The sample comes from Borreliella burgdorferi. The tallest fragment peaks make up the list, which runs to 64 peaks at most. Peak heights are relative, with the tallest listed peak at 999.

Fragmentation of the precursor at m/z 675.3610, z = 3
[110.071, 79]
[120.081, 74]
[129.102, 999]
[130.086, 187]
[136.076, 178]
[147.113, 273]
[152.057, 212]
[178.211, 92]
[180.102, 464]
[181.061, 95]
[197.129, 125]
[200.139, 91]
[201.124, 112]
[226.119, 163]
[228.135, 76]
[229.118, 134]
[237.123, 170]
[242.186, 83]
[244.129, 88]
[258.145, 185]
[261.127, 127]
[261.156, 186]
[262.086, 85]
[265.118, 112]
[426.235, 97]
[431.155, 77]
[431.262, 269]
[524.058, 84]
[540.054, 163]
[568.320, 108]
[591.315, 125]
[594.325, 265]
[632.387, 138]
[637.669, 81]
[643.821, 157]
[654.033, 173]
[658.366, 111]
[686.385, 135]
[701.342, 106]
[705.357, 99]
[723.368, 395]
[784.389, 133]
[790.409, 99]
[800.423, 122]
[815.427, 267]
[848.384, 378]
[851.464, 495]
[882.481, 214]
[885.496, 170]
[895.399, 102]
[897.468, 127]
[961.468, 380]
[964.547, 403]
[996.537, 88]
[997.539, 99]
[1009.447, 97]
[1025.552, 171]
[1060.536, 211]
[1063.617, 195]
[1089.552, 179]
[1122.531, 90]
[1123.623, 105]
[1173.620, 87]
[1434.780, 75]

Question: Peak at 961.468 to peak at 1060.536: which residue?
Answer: The interval measures 99.068 and matches valine (V), residue mass 99.068.

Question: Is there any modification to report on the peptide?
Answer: Yes, the following: oxidation on M2.

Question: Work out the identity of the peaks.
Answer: y1 at 147.113; y2 at 261.156; y4 at 431.262; y5 at 594.325; y6 at 723.368; y7 at 851.464; y7^2 at 426.235; y8 at 964.547; y9 at 1063.617; y12 at 1434.780; y16^3 at 637.669; b2 at 261.127; b7 at 848.384; b8 at 961.468; b9 at 1060.536; b10 at 1173.620; y1-18 at 129.102; y1-17 at 130.086; y2-17 at 244.129; y6-18 at 705.357; b2-64 at 197.129; b7-64 at 784.389; b8-64 at 897.468; b9-64 at 996.537; p-64^3 at 654.033; internal LN-28 at 200.139; internal LN at 228.135; internal LK at 242.186; internal KE at 258.145; immonium Y at 136.076; b9-64+i at 997.539

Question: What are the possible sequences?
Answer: LM(+15.99)SNKEEIVLKEYGLNK
Chance of being right: 0.99